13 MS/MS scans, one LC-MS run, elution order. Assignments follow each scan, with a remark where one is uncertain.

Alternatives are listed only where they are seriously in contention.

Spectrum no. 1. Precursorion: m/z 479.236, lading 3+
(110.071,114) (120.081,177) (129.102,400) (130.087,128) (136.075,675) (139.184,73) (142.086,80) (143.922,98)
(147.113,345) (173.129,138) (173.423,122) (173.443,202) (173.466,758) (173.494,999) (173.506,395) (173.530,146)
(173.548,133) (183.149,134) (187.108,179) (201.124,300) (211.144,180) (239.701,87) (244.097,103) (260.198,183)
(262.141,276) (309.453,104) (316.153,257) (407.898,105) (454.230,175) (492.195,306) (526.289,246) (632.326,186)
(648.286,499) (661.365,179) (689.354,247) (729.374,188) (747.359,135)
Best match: K(cm)EPLYVGVDDDK
Confidence in the match: moderate
Ion assignments: y1 147.113, y2 262.141, y4 492.195, y6 648.286, y7 747.359, b2 316.153, b4 526.289, b5 689.354, y1-18 129.102, y1-17 130.087, imm Y 136.075

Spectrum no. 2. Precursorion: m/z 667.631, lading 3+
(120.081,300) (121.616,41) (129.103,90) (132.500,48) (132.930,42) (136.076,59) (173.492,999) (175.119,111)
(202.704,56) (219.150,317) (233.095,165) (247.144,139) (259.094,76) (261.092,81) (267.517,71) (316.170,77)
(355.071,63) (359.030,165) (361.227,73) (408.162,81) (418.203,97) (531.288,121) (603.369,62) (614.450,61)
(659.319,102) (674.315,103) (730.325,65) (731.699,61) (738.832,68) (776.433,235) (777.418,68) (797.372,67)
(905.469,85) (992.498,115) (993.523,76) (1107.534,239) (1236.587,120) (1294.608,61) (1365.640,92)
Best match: VFC(cm)VEEEDSESSLQK(cm)R
Confidence in the match: moderate
Ion assignments: y1 175.119, y2 361.227, y6 776.433, y7 905.469, y8 992.498, y9 1107.534, y10 1236.587, y11 1365.640, y13(2+) 797.372, b2 247.144, b3 408.162, y11-18(2+) 674.315, y12-18(2+) 738.832, a2 219.150, int C(cm)V-28 233.095, int EE 259.094, int C(cm)V 261.092, imm F 120.081

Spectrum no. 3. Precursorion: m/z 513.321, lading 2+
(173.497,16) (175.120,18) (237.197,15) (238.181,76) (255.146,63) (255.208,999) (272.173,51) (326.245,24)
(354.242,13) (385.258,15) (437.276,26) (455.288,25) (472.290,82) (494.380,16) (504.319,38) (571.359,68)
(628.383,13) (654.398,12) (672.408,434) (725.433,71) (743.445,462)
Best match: DLLLVLSPR
Confidence in the match: moderate
Ion assignments: y1 175.120, y2 272.173, y4 472.290, y5 571.359, b4 455.288, y2-17 255.146, b4-18 437.276, parent-18(2+) 504.319

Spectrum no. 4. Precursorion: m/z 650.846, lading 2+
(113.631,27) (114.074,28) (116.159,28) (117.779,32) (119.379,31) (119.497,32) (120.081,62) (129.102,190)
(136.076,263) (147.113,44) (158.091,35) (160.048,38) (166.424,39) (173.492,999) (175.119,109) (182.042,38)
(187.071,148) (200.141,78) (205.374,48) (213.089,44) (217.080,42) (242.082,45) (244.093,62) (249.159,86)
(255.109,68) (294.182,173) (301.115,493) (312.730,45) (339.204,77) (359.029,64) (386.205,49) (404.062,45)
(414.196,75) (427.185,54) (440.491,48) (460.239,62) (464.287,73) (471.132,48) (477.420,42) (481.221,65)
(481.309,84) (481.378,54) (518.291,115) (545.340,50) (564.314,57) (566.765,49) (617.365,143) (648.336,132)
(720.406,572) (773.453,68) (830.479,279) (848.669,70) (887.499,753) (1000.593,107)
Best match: unidentified

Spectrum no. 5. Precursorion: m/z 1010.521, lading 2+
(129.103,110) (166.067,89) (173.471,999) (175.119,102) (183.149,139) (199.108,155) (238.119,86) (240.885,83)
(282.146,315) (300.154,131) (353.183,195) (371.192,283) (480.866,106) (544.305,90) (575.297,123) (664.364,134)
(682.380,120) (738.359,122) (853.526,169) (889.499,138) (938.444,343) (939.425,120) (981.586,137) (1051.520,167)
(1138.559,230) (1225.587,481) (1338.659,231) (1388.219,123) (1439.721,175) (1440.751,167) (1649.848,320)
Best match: PTTAPITISSLAEYSNQAR
Confidence in the match: very strong
Modifications: none
From protein: Rho GTPase-activating protein 29 (ARHGAP29, Q52LW3)
Location: 855-873
Taxon: Homo sapiens
Ion assignments: y1 175.119, y5 575.297, y6 738.359, y8 938.444, y9 1051.520, y10 1138.559, y11 1225.587, y12 1338.659, y13 1439.721, y15 1649.848, b2 199.108, b3 300.154, b4 371.192, b7 682.380, b3-18 282.146, b4-18 353.183, b7-18 664.364

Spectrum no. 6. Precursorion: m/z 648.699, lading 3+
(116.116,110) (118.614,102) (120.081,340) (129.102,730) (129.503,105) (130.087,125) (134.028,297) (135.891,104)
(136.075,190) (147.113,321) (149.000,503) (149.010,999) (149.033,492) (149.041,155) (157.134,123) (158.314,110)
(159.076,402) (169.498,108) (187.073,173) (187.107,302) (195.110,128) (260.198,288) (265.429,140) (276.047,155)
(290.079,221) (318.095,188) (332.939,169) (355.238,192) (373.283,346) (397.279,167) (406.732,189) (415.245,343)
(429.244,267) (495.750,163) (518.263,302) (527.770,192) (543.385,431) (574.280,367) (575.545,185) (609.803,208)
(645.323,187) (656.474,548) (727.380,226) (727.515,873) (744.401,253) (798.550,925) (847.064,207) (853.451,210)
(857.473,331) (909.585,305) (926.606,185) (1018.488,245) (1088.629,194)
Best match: K(cm)AAAKESLC(cm)QAALGLILK
Confidence in the match: weak
Close rivals: KAAAK(cm)ESLC(cm)QAALGLILK - very weak
The doubt is over which residue is modified.
Ion assignments for the first candidate: y1 147.113, y2 260.198, y3 373.283, y5 543.385, y6 656.474, y7 727.515, y8 798.550, y9 926.606, b7 744.401, b8 857.473, b8(2+) 429.244, b9 1018.488, y1-18 129.102, y1-17 130.087, y9-17 909.585, int ALGL 355.238

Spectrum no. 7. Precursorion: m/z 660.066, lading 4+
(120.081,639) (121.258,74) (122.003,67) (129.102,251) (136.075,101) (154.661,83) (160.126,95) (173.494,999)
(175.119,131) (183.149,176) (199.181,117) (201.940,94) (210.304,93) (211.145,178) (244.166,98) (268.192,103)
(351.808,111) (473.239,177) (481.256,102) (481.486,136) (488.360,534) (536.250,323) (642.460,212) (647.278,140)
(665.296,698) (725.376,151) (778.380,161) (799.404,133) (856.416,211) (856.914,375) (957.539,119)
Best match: LLKETEDGHESPLFDFIESC(cm)LR selected as M+1
Confidence in the match: strong
Modifications: carboxymethylation on C20
From protein: Coatomer subunit gamma-2 (COPG2, Q9UBF2)
Location: 239-260
Taxon: Homo sapiens
Ion assignments: y1 175.119, y4 536.250, y5 665.296, y6 778.380, b13(2+) 725.376, b15(2+) 856.416, y5-18 647.278, a2 199.181, int PLFD 473.239, imm F 120.081, b15(2+) iso1 856.914

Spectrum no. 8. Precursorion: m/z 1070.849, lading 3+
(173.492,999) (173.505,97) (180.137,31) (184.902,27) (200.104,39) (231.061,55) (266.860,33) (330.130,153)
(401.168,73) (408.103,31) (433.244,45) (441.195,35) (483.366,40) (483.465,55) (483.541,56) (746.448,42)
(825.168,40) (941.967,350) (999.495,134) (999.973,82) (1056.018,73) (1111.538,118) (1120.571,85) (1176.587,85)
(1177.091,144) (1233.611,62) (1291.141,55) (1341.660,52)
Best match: DDVAQTDLLQ(deam)IDPNFGSKEDFDSLLQSAK
Confidence in the match: strong
Modifications: deamidation on Q10
From protein: Amino acid transporter heavy chain SLC3A2 (SLC3A2, P08195)
Location: 270-298
Taxon: Homo sapiens
Ion assignments: y4 433.244, y7 746.448, y17(2+) 941.967, y18(2+) 999.495, y19(2+) 1056.018, y21(2+) 1177.091, y22(2+) 1233.611, y23(2+) 1291.141, y24(2+) 1341.660, b2 231.061, b3 330.130, b4 401.168, y20-18(2+) 1111.538, int AQ 200.104

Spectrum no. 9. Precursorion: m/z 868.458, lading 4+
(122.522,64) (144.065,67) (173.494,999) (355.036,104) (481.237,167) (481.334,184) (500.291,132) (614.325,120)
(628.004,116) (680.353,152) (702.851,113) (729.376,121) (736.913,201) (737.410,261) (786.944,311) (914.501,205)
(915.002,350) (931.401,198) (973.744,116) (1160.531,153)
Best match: LFLK(cm)KPSETQELVQQVLSLATQDSDNPDLR
Confidence in the match: very weak
Close rivals: LFLKK(cm)PSETQELVQQVLSLATQDSDNPDLR - very weak
The doubt is over which residue is modified.
Ion assignments for the first candidate: y4 500.291, y5 614.325, y8 931.401, y10 1160.531, b11(2+) 680.353, b12(2+) 736.913, b15(2+) 914.501, b12(2+) iso1 737.410, b15(2+) iso1 915.002

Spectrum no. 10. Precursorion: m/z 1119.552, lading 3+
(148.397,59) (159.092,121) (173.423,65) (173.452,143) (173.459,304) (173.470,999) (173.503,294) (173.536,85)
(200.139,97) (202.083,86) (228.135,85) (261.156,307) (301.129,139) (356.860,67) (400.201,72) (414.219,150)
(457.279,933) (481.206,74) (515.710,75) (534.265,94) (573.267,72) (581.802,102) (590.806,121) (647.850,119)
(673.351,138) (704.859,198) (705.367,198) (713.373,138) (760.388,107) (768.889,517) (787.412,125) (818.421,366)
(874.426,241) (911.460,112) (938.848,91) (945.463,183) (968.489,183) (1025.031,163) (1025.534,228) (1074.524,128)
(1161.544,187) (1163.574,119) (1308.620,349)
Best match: NSLK(cm)VHNESILDQVWNIFSEASNSEPVNK
Confidence in the match: moderate
Ion assignments: y2 261.156, y4 457.279, y6 673.351, y8 874.426, y9 945.463, y10 1074.524, y11 1161.544, y12 1308.620, b2 202.083, b9(2+) 534.265, b10(2+) 590.806, b12(2+) 704.859, b13(2+) 768.889, b14(2+) 818.421, b15(2+) 911.460, b16(2+) 968.489, b17(2+) 1025.031, b10-17 1163.574, b10-18(2+) 581.802, b13-17(2+) 760.388, int QV-28 200.139, int QV 228.135, int WN 301.129, int VWN 400.201, imm W 159.092, b12(2+) iso1 705.367, b17(2+) iso1 1025.534

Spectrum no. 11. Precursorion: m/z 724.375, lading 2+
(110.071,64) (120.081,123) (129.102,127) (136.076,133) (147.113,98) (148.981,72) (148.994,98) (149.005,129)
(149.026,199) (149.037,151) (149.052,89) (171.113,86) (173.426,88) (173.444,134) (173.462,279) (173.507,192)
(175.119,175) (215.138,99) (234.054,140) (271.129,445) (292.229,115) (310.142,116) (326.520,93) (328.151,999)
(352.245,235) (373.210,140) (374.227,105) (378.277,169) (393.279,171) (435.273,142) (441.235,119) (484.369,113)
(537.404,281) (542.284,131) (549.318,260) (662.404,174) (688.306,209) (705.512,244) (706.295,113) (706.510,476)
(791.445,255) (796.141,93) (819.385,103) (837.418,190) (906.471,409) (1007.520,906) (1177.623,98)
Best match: (fo)-LEGLTDEINFLR
Confidence in the match: strong
Modifications: formylation on the N-terminus
From protein: Keratin, type II cytoskeletal 8 (KRT8, P05787)
Location: 214-225
Taxon: Homo sapiens
Ion assignments: y1 175.119, y3 435.273, y4 549.318, y5 662.404, y6 791.445, y7 906.471, y8 1007.520, y10 1177.623, b2 271.129, b3 328.151, b4 441.235, b5 542.284, b3-18 310.142, int GL 171.113, int LT 215.138, imm F 120.081

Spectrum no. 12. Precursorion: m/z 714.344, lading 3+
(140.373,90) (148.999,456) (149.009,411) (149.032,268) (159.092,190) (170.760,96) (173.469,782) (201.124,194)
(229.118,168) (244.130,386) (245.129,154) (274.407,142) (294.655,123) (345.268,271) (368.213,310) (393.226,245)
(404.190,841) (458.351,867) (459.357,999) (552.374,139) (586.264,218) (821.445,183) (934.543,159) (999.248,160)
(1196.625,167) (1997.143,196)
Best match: IDSWENAEDFLEK(cm)LAFR
Confidence in the match: weak
Ion assignments: y3 393.226, y6 821.445, y7 934.543, y9 1196.625, b2 229.118, a2 201.124, imm W 159.092

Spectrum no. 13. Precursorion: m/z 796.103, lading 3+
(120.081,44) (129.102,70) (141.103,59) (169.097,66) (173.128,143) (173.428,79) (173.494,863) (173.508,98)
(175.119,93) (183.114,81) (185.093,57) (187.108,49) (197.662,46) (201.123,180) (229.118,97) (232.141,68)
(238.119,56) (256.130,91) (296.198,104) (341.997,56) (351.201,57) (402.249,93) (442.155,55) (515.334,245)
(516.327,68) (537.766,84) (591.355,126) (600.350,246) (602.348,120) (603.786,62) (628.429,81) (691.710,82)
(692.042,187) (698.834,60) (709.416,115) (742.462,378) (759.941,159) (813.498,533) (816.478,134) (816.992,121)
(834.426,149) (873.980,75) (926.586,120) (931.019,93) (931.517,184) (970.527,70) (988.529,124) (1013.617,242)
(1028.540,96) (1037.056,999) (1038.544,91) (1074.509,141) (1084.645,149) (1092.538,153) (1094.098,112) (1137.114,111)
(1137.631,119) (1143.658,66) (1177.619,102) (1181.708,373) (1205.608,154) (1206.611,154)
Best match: unassigned

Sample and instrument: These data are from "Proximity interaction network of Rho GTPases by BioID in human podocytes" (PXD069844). The sample was prepared from Homo sapiens. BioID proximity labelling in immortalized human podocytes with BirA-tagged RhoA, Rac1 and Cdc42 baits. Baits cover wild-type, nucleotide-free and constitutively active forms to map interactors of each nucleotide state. Experimental condition: material: immortalized podocytes, streptavidin pulldown. Protease: trypsin. Spectra were acquired on Orbitrap Fusion.